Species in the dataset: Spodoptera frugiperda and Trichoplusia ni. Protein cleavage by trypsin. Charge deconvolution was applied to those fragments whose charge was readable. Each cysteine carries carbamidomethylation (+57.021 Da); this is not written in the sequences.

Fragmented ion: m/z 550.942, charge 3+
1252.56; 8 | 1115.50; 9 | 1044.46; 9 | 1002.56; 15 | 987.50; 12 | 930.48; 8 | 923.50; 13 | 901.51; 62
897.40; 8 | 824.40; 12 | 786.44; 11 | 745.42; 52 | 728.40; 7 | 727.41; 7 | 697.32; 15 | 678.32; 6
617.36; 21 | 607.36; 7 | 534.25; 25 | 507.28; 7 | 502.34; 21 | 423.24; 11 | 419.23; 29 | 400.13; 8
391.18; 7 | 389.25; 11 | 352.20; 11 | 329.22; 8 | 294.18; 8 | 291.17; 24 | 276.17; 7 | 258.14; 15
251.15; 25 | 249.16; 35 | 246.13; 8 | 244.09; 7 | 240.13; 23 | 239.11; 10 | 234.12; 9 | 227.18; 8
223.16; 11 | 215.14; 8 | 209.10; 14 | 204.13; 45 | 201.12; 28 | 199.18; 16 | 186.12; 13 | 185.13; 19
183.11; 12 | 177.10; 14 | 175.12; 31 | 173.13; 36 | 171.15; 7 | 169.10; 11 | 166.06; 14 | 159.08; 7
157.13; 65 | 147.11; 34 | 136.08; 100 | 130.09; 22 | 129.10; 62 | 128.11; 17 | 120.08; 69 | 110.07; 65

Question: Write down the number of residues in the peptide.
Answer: Number of residues: 16.

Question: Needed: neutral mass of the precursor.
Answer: It comes to 1649.804 Da, via (m/z − 1.00728) × 3.

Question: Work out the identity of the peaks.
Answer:
m/z 147.11: y1
m/z 204.13: y2
m/z 291.17: y3
m/z 419.23: y5
m/z 534.25: y6
m/z 697.32: y7
m/z 897.40: y9
m/z 1044.46: y10
m/z 1115.50: y11
m/z 1252.56: y12
m/z 185.13: b2
m/z 607.36: b6
m/z 129.10: y1-18
m/z 130.09: y1-17
m/z 186.12: y2-18
m/z 157.13: a2
m/z 159.08: int AS
m/z 199.18: int LL-28
m/z 209.10: int HA
m/z 215.14: int LT
m/z 227.18: int LL
m/z 239.11: int TH
m/z 244.09: int N(deam)GA
m/z 352.20: int LTH
m/z 423.24: int LTHA
m/z 110.07: immonium H
m/z 120.08: immonium F
m/z 136.08: immonium Y

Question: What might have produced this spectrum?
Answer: ALLTHAFAEYN(deam)GASGK
Probability: 0.99

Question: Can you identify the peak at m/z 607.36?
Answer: What appears at m/z 607.36 is b6, namely the first 6 residues (ALLTHA), charge 1+.

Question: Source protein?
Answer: LOW QUALITY PROTEIN: eIF-2-alpha kinase activator GCN1 (LOC118266886, A0A9R0EI93, Spodoptera frugiperda), residues 338 to 353; it is shared, with other genes numbering 1.

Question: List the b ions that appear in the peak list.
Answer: b2 and b6.